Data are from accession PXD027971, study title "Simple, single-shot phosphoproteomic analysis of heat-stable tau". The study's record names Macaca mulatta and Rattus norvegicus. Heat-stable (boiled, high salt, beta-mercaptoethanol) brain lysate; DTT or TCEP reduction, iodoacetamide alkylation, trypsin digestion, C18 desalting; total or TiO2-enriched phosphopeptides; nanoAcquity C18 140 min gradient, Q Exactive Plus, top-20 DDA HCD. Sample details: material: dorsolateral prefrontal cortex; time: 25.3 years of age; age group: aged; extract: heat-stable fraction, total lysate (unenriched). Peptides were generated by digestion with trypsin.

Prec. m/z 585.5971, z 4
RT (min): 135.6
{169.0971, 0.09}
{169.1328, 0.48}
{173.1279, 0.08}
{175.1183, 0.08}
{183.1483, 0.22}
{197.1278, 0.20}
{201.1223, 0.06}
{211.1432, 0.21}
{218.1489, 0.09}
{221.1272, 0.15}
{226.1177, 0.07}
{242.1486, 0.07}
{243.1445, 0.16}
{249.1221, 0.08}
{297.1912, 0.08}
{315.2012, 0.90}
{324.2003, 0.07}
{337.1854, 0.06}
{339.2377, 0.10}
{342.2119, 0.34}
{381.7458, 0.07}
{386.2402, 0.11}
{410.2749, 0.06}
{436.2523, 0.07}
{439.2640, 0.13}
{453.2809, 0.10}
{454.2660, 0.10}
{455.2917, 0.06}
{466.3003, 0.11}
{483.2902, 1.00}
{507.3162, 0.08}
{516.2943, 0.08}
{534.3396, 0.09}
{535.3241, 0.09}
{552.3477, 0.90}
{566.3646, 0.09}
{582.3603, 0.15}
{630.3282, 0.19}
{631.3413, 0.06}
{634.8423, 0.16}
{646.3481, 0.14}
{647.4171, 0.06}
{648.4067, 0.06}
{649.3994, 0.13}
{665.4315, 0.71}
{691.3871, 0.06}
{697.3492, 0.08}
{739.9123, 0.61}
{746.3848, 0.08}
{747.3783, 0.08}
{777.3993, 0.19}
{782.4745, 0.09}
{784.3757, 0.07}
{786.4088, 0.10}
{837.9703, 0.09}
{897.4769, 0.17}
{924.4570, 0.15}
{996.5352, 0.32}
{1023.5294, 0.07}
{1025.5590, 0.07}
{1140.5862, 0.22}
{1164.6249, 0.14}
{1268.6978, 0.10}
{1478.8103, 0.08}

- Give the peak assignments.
  218.1489 -> y2, 315.2012 -> y3, 386.2402 -> y4, 483.2902 -> y5, 242.1486 -> y5(2+), 582.3603 -> y6, 782.4745 -> y8, 1025.5590 -> y10, 1140.5862 -> y11, 634.8423 -> y12(2+), 691.3871 -> y13(2+), 1478.8103 -> y14, 739.9123 -> y14(2+), 837.9703 -> y16(2+), 243.1445 -> b2, 342.2119 -> b3, 439.2640 -> b4, 552.3477 -> b5, 665.4315 -> b6, 381.7458 -> b7(2+), 201.1223 -> y2-17, 297.1912 -> y3-18, 226.1177 -> b2-17, 324.2003 -> b3-18, 534.3396 -> b5-18, 535.3241 -> b5-17, 647.4171 -> b6-18, 648.4067 -> b6-17, 649.3994 -> b12-17(2+), 169.0971 -> int(PA), 169.1328 -> int(VP-28), 183.1483 -> int(PI-28), 197.1278 -> int(VP), 211.1432 -> int(PI), 337.1854 -> int(PAPA), 339.2377 -> int(PLK), 454.2660 -> int(PLKD), 697.3492 -> int(PLKDQD)

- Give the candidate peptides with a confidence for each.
  NKVPIIPVPLKDQDSLVPAPAK
Est. probability: 99%

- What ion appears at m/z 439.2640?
  At m/z 439.2640 the ion is b4, which denotes the first 4 residues (NKVP), charge 1+.

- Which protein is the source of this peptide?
  Microtubule associated protein 6 (MAP6, A0A5F8AFI8, Macaca mulatta), residues 727 to 748 (other genes whose proteins hold it: 1).

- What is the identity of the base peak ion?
  The ion y5 gives the peak at m/z 483.2902; it corresponds to the last 5 residues (PAPAK), charge 1+.

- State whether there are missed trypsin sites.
  Uncut after K2 and K11; total 2.